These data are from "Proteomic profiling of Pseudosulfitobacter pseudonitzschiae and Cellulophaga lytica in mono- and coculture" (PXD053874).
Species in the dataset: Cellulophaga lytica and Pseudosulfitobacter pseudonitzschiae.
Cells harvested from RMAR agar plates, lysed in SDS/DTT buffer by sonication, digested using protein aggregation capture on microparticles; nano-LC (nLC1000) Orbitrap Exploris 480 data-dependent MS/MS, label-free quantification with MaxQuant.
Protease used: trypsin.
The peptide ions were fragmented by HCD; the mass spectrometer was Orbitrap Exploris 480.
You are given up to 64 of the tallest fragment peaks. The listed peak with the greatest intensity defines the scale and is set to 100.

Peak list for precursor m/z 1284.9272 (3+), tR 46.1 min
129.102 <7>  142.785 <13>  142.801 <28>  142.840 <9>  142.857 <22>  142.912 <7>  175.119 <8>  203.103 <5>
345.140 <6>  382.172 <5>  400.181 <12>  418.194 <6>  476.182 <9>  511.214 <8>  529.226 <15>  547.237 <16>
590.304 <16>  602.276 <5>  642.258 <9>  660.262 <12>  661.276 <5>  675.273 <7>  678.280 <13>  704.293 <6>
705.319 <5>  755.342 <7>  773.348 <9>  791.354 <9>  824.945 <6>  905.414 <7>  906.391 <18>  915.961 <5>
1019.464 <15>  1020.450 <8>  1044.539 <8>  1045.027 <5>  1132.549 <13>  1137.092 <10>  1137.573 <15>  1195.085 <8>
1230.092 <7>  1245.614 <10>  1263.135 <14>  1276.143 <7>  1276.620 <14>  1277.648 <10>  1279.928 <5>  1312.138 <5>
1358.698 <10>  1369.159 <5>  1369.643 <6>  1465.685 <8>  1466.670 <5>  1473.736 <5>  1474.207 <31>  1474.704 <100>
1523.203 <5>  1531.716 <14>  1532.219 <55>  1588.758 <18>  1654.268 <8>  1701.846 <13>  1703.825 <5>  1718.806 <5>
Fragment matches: 175.12 = y1, 203.10 = b2, 345.14 = internal DQT, 400.18 = b5-H2O, 418.19 = b5, 529.23 = b6-H2O, 547.24 = b6, 590.30 = y4, 660.26 = b7-H2O, 675.27 = internal PNNYAD, 678.28 = b7, 773.35 = b8-H2O, 791.35 = b8, 905.41 = y7, 906.39 = b9, 1019.46 = y8, 1132.55 = y9, 1230.09 = y22^2, 1245.61 = y10, 1358.70 = y11, 1465.69 = b28-H2O^2, 1473.74 = y12, 1474.21 = y26^2, 1474.70 = b28^2, 1523.20 = y27-NH3^2, 1531.72 = y27^2, 1701.85 = y14
Best hit: TTSGAEMIDPNNYADGEGLSKPMDIIINAEDQTWR
Est. probability: 0.99
PTMs: none
Precursor error: -0.5 ppm
Matched intensity: 51%
Protein match: Beta-agarase (Celly_0445, F0R9F8)
Position in protein: 261-295
Precursor neutral mass: 3851.760 Da
Order taken from the database: S3-A5, P10-Y13, A14-K21, P22-M23, A29-D31, Q32-W34